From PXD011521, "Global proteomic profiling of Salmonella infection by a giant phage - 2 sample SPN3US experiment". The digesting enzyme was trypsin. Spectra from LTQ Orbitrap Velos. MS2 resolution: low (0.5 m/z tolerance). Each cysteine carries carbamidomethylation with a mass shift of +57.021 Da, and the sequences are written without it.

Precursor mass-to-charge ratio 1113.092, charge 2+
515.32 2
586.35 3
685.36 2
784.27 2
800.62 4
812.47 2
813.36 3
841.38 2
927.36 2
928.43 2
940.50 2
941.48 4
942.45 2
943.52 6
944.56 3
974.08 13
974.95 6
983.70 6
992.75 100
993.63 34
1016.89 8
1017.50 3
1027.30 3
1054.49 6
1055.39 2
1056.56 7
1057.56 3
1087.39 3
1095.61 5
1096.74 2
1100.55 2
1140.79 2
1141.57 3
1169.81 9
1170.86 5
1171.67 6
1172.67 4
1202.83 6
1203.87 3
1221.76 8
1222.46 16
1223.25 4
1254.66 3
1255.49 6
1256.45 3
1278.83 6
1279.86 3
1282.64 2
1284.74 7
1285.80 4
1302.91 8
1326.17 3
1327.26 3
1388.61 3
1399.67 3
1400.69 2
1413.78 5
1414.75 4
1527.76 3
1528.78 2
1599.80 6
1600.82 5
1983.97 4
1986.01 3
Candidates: {"IQPSAEGEELDLE[+14.0157]TLAAALLK": "strong, 90%"}
Elemental formula: C98H165N23O35
Theoretical neutral mass: 2224.1838 Da
Backbone bonds with an ion: 8 of 20
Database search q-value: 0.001
Residues the ladder does not order: I1-Q2, P3-E6, G7-E8, D11-L12, E13-L15, A17-K21
Annotated peaks: y5 = 515.32; y6 = 586.35; a8 = 784.27; b8 = 812.47; b9 = 941.48; b9 iso1 = 942.45; y9 = 943.52; y9 iso1 = 944.56; y19 2+ = 992.75; b10 = 1054.49; b10 iso1 = 1055.39; a11 = 1141.57; y11 = 1171.67; y11 iso1 = 1172.67; a12 = 1254.66; b12 = 1282.64; y12 = 1284.74; y12 iso1 = 1285.80; y13 = 1413.78; y13 iso1 = 1414.75; y15 = 1599.80; y15 iso1 = 1600.82; y19 = 1983.97